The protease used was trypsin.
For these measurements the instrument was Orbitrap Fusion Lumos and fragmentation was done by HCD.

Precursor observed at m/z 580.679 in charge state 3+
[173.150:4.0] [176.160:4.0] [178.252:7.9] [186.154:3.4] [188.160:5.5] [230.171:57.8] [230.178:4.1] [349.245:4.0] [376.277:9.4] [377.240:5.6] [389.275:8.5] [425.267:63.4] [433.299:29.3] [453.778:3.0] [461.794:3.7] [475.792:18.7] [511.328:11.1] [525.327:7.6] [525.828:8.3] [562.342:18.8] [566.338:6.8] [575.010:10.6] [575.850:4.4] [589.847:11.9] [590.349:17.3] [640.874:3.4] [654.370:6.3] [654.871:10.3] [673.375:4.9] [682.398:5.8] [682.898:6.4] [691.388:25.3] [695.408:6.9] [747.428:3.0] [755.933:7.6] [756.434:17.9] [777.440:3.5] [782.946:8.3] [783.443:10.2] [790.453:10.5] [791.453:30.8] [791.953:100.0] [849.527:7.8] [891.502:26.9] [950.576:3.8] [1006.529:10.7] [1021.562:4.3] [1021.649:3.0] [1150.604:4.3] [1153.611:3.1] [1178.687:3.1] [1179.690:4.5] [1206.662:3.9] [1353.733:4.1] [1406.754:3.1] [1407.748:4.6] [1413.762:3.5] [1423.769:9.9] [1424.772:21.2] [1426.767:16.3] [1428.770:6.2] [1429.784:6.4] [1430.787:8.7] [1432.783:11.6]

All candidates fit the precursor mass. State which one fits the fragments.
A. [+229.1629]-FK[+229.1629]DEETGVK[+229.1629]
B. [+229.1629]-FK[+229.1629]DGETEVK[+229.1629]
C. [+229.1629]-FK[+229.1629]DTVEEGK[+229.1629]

[+229.1629]-FK[+229.1629]DTVEEGK[+229.1629], candidate C.

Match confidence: confident, 99%
What each peak is:
230.171  tag ion
349.245  a1
376.277  y1
377.240  b1
425.267  b3²⁺
433.299  y2
475.792  b4²⁺
525.327  b5²⁺
525.828  b5²⁺ M+1
562.342  y3
589.847  b6²⁺
590.349  b6²⁺ M+1
654.370  b7²⁺
673.375  y4-H2O
682.398  y8²⁺
682.898  y8²⁺ M+1
691.388  y4
790.453  y5
849.527  b3
891.502  y6
950.576  b4
1006.529  y7
1178.687  b6
1179.690  b6 M+1